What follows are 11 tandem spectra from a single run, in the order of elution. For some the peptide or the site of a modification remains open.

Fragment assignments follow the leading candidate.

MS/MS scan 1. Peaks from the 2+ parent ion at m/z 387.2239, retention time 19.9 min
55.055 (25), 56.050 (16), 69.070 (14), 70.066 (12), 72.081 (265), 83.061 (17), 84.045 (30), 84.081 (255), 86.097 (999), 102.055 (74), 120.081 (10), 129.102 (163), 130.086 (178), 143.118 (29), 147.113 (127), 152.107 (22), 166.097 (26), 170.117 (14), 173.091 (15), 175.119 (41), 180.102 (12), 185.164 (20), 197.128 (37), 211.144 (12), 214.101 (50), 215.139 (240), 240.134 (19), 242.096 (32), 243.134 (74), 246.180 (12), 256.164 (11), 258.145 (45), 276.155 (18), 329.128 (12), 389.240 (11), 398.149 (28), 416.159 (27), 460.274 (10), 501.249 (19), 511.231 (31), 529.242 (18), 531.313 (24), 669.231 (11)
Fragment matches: y1 +K (147.113), y2 +E (276.155), y3 +L (389.240), y4 +A (460.274), y5 +A (531.313), b2 +LE (243.134), y1-H2O (129.102), y1-NH3 (130.086), y2-H2O (258.145), a2 (215.139), internal-AAL (256.164), imm E-H2O (84.045), imm K-NH3 (84.081), imm L/I (86.097), imm E (102.055)
Assignment: LEAALEK (confidence 85%)
Precursor error: +0.2 ppm
Cleavages seen: 5 of 6
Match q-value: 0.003

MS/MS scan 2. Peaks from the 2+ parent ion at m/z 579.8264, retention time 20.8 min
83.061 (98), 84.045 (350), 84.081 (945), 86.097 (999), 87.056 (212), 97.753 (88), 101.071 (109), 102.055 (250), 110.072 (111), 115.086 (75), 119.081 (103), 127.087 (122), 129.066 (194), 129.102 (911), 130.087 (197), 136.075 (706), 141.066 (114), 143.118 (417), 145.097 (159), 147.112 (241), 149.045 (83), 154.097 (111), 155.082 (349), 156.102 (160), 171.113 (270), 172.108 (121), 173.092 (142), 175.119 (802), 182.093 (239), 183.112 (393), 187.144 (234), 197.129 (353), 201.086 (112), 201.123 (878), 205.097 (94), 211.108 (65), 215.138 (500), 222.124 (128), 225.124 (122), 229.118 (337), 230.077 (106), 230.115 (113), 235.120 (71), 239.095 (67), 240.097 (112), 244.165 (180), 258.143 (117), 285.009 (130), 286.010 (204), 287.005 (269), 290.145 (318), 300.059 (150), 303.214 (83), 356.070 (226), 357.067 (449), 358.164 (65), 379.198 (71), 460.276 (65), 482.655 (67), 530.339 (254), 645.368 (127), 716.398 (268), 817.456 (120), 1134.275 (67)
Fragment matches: y1 +R (175.119), y2 +K (303.214), y4 +NI (530.339), y5 +D (645.368), y6 +A (716.398), y7 +T (817.456), b2 +EV (229.118), b2-H2O (211.108), a1 (102.055), a2 (201.123), imm E-H2O (84.045), imm K-NH3 (84.081), imm L/I (86.097), imm N (87.056)
Assignment: EVLTADNIKR (confidence 95%)
Precursor error: -1.9 ppm
Cleavages seen: 7 of 9
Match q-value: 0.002
Species: Priestia megaterium

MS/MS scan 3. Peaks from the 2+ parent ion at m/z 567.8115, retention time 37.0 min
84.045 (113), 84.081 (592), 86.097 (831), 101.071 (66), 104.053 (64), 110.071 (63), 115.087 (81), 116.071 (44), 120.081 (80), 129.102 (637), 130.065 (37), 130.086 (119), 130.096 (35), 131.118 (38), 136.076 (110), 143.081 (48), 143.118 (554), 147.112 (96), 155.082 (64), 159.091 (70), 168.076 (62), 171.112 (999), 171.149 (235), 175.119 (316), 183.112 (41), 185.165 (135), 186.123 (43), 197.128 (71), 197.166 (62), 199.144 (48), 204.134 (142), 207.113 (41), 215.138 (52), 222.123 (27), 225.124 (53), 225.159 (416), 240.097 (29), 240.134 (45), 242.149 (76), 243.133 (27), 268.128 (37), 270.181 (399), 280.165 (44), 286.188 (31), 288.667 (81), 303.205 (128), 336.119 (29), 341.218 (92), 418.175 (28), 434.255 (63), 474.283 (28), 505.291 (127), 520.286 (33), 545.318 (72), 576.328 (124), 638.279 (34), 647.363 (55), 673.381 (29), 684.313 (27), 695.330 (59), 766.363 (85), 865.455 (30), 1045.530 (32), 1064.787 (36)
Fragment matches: none made
Assignment: none found

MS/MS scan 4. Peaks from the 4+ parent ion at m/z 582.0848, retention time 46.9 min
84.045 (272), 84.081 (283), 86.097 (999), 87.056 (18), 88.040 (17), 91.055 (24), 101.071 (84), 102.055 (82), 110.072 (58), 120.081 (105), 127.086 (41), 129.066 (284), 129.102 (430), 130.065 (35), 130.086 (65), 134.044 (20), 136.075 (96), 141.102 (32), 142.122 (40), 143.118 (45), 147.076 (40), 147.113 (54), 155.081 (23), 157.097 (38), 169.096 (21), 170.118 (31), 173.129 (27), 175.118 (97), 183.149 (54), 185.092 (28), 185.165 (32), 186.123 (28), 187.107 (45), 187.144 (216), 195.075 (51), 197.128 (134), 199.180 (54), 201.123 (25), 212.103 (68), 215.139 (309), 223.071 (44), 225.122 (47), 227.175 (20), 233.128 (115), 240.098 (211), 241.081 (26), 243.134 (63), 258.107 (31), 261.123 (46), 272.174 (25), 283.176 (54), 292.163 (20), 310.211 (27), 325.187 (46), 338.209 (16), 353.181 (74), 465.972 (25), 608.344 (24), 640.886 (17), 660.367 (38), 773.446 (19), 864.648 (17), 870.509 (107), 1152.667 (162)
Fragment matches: y1 +R (175.118), y5 (660.367), y6 +I (773.446), y7 +P (870.509), y10 +PGK (1152.667), y11++ +K (640.886), b2 +EQ (258.107), b2-H2O (240.098), b2-NH3 (241.081), b3-H2O (353.181), a1 (102.055), internal-KPG (283.176), imm E-H2O (84.045), imm K-NH3 (84.081), imm L/I (86.097), imm Q (101.071), imm Y (136.075)
Assignment: EQLLTLSPYKPGKPIEEVKR (confidence 90%)
Precursor error: -0.1 ppm
Cleavages seen: 7 of 19
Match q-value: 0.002
Species: Priestia megaterium

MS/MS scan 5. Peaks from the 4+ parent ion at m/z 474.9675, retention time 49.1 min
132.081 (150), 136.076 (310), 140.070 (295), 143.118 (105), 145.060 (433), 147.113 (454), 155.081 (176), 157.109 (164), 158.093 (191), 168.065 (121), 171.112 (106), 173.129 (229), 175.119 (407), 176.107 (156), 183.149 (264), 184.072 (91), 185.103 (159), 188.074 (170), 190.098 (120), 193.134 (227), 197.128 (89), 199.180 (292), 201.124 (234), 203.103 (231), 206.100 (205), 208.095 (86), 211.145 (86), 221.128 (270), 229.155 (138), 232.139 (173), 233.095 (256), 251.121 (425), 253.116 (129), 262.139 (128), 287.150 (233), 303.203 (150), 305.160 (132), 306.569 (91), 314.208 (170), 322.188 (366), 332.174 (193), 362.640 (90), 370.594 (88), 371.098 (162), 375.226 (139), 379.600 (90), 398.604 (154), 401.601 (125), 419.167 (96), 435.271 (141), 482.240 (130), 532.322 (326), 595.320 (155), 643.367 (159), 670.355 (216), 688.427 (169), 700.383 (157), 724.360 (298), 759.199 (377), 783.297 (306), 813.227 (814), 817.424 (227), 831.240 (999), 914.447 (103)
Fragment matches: none made
Assignment: unassigned

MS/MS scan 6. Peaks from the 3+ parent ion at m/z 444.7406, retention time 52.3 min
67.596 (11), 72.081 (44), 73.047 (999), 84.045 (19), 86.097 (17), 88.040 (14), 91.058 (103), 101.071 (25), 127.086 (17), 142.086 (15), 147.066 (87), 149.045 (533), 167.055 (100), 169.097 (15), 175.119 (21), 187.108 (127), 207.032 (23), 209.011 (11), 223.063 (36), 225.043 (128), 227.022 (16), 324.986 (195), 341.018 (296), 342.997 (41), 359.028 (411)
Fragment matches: none made
Assignment: unknown

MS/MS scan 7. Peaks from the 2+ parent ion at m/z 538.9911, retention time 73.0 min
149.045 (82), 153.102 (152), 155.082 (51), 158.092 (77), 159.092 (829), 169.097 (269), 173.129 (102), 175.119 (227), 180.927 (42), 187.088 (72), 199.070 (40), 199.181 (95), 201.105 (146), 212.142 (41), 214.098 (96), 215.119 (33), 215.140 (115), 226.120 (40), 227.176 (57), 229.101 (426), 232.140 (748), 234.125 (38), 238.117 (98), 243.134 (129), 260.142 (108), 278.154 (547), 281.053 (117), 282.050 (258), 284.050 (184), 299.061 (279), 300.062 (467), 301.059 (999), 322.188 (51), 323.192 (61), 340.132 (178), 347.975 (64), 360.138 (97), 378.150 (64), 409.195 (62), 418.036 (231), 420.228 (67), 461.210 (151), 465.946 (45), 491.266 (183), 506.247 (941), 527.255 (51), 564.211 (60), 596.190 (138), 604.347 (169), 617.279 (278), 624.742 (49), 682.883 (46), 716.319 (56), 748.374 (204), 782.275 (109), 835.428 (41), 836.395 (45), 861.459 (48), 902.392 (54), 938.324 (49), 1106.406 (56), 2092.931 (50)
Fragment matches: none made
Assignment: unassigned

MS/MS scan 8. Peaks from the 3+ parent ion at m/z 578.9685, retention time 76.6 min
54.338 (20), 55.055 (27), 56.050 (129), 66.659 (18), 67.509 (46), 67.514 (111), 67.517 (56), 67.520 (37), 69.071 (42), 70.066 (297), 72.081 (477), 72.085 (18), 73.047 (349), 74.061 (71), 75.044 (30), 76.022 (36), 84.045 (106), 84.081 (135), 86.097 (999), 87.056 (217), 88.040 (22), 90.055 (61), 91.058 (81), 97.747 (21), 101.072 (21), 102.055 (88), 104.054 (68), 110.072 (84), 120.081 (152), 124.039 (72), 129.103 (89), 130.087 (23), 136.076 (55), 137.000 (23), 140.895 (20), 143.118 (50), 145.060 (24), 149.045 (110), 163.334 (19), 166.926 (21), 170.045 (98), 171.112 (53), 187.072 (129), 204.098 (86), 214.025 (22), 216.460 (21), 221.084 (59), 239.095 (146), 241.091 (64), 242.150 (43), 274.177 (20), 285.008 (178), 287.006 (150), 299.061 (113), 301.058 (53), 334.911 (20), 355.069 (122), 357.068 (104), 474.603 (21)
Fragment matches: none made
Assignment: not identified

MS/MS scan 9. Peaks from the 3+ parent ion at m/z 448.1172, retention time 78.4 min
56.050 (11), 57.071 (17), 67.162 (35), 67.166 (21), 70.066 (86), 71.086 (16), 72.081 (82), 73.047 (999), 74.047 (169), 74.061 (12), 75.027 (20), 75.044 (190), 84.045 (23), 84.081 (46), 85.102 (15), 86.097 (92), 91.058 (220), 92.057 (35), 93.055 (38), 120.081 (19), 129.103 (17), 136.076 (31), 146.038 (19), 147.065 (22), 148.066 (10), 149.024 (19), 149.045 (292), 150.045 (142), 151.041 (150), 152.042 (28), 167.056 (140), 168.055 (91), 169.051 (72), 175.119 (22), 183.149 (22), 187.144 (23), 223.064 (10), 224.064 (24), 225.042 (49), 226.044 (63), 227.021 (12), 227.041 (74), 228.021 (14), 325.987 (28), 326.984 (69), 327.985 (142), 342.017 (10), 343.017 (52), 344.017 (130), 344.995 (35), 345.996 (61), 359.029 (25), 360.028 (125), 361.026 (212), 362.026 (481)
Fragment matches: none made
Assignment: unknown

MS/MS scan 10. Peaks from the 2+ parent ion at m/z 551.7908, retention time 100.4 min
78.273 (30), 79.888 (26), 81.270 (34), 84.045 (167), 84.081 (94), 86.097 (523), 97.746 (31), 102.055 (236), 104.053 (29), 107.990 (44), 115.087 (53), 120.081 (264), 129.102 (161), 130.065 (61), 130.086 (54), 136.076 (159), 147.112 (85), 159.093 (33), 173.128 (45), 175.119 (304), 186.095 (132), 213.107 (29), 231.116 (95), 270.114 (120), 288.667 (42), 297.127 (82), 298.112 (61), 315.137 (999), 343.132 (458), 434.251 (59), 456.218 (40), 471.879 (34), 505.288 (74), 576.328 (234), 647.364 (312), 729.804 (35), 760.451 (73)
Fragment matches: none made
Assignment: unknown

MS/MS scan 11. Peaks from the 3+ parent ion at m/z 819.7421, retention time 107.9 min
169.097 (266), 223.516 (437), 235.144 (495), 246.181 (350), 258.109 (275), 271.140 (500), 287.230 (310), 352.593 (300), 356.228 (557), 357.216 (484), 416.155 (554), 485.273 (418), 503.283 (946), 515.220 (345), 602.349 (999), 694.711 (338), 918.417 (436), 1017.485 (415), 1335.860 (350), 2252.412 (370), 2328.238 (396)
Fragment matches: y2 +VK (246.181), y4 +EQ (503.283), y5 +V (602.349), y8 +DNW (1017.485), b10 (918.417), y3-H2O (356.228), y3-NH3 (357.216), y4-H2O (485.273), internal-EQ (258.109), internal-AAQ (271.140), internal-DNW (416.155), internal-VDNW (515.220)
Assignment: AAAQAGADYVFLYVDNWVEQVK (confidence 60%)

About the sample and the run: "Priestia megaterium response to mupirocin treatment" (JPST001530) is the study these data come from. The material is from Priestia megaterium NBRC 15308 = ATCC 14581. The sample: strain: NBRC 15308 (ATCC 14581). The peptides result from digestion with trypsin. Measured on Q Exactive.